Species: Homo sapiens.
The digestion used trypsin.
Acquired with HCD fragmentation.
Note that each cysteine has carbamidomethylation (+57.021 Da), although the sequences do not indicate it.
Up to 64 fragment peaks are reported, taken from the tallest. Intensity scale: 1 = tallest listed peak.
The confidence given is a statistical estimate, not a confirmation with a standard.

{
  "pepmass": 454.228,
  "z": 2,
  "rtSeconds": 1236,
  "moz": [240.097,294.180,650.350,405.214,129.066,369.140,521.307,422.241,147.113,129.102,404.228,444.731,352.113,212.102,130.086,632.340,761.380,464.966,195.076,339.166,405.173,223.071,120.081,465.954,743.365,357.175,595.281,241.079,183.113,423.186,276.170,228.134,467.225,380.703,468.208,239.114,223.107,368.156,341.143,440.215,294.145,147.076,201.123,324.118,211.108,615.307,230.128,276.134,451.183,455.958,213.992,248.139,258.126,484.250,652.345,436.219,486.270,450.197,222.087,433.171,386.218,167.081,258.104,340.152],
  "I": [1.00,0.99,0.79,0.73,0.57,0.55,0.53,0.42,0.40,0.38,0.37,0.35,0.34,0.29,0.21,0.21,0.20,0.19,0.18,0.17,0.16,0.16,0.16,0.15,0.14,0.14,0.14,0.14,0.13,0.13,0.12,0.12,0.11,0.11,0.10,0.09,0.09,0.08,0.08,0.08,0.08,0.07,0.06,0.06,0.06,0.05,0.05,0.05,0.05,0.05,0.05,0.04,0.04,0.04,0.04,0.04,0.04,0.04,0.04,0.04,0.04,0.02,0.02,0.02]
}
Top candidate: QQEVQFK isolated at M+1 (65%); else Q(deam)QEVQFK (20%)
Source protein: Calcium-binding and coiled-coil domain-containing protein 2 (CALCOCO2, Q13137)
Taxon: Homo sapiens
Precursor neutral mass: 906.441 Da (M+1 peak)
Peak identities under the best match: imm F = 120.081, y1-18 = 129.102, y1-17 = 130.086, y1 = 147.113, VQ internal = 228.134, b2-18 = 239.114, b2-17 = 240.097, QF-28 internal = 248.139, QF internal = 276.134, y2-18 = 276.170, y2 = 294.180, QEV-18 internal = 339.166, QEV internal = 357.175, b3-18 = 368.156, b3-17 = 369.140, y6-18^2 = 380.703, y3-18 = 404.228, y3-17 = 405.214, y3 = 422.241, precursor-18^2 = 444.731, b4-18 = 467.225, b4-17 = 468.208, y4 = 521.307, b5-18 = 595.281, y5-18 = 632.340, y5 = 650.350, y6-17 = 761.380